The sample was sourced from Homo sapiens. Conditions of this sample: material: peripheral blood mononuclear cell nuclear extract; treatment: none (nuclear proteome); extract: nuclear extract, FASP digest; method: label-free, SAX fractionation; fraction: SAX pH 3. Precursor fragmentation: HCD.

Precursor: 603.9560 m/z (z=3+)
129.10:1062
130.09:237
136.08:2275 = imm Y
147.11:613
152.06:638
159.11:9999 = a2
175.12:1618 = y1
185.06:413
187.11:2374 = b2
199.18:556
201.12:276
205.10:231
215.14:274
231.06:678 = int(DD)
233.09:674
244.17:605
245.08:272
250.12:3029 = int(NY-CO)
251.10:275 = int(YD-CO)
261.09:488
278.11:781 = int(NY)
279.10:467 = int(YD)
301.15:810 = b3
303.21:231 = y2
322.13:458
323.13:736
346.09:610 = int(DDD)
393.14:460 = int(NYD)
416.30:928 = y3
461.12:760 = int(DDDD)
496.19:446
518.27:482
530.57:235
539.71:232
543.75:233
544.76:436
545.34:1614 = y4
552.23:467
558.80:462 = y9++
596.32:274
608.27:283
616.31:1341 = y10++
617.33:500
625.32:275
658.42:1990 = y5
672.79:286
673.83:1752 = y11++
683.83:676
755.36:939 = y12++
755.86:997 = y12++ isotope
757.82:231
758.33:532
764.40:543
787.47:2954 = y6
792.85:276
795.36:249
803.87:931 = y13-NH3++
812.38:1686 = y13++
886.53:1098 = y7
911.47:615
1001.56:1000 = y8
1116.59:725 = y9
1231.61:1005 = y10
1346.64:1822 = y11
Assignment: SVNYDDDDVEIELKR (very high)
Mods: none
Elemental formula: C76H120N20O31
Matched intensity: 75%
Protein: Transcriptional adapter 2-beta (TADA2B, Q86TJ2)
Order not fixed by the main ion series: S1-V2